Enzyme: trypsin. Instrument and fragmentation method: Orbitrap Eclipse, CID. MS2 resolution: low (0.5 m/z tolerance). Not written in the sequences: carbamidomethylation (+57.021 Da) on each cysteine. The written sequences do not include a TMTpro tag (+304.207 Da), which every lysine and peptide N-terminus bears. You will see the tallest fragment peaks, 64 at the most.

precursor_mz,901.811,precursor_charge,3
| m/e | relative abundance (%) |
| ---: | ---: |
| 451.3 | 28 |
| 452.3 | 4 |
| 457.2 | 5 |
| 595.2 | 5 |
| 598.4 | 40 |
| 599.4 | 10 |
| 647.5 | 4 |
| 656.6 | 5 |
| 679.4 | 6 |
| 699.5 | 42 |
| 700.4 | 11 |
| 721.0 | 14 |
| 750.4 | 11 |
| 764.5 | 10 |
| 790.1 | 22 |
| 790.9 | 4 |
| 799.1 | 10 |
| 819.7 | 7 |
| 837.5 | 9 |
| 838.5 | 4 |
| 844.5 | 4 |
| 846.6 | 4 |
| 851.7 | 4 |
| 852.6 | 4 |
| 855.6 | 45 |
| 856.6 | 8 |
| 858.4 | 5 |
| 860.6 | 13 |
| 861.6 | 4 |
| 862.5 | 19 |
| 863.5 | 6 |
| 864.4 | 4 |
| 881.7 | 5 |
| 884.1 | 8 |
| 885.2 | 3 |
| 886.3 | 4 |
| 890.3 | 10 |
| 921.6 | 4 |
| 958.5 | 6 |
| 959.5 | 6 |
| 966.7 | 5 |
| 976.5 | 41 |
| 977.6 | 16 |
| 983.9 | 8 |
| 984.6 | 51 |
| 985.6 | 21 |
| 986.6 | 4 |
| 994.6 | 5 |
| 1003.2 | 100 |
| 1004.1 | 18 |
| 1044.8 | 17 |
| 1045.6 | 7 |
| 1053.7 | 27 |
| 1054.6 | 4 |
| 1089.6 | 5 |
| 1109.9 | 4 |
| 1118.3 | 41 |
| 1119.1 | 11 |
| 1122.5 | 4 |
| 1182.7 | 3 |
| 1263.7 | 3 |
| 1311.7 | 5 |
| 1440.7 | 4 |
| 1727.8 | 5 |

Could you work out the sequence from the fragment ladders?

The precursor has m/z 901.811 and charge 3+, which gives a neutral mass of 2702.411 Da.

y-ion series, C-terminus onward, starting at 19.018 (water plus a proton):
y1 451.3: +432.3 = K(+304.21)
y2 598.4: +147.1 = F
y3 699.5: +101.1 = T
y4 862.5: +163.0 = Y
y5 976.5: +114.0 = N
y6 1089.6: +113.1 = L/I
y8 1263.7: +174.1 = a mass that would fit S + S
Going from the last y ion to the whole peptide (MH+): 1439.7 = a gap of unknown composition

Reading from the N-terminal end, the b series starts at a proton (1.007):
b(n) 679.4: +678.4 = a gap of unknown composition
b(n) 750.4: +71.0 = A
b(n) 837.5: +87.1 = S
b(n) 984.6: +147.1 = F
b(n) 1182.7: +198.1 = a gap that could be P + T, or V + V
b(n) 1311.7: +129.0 = E
b(n) 1440.7: +129.0 = E
b(n) 1727.8: +287.1 = a gap that could be M + R, or T + W

Sequence with mass gaps: {678.4}ASF{198.1}EE{174.1}LNYTFK. Read L as L or I.

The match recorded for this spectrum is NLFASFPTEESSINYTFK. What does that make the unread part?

[TMTpro]-NLF accounts for the 678.4 gap (calc. 678.403).
PT accounts for the 198.1 gap (calc. 198.100).
SS accounts for the 174.1 gap (calc. 174.064).
The peptide's calculated mass is 2702.409 Da.

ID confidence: 99%
Explained peaks: 451.3 [y1], 452.3 [y1 M+1], 598.4 [y2], 599.4 [y2 M+1], 647.5 [b9-18(2+)], 656.6 [b9(2+)], 679.4 [b3], 699.5 [y3], 700.4 [y3 M+1], 721.0 [b10(2+)], 750.4 [b4], 764.5 [b11(2+)], 799.1 [b12-18(2+)], 837.5 [b5], 838.5 [b5 M+1], 844.5 [y4-18], 855.6 [b13-18(2+)], 860.6 [y12(2+)], 862.5 [y4], 863.5 [y4 M+1], 921.6 [b14(2+)], 958.5 [y5-18], 959.5 [y5-17], 976.5 [y5], 984.6 [b6], 985.6 [b6 M+1], 1003.2 [b15(2+)], 1044.8 [b16-18(2+)], 1053.7 [b16(2+)], 1089.6 [y6], 1118.3 [b17-18(2+)], 1182.7 [b8], 1263.7 [y8], 1311.7 [b9], 1440.7 [b10], 1727.8 [b13]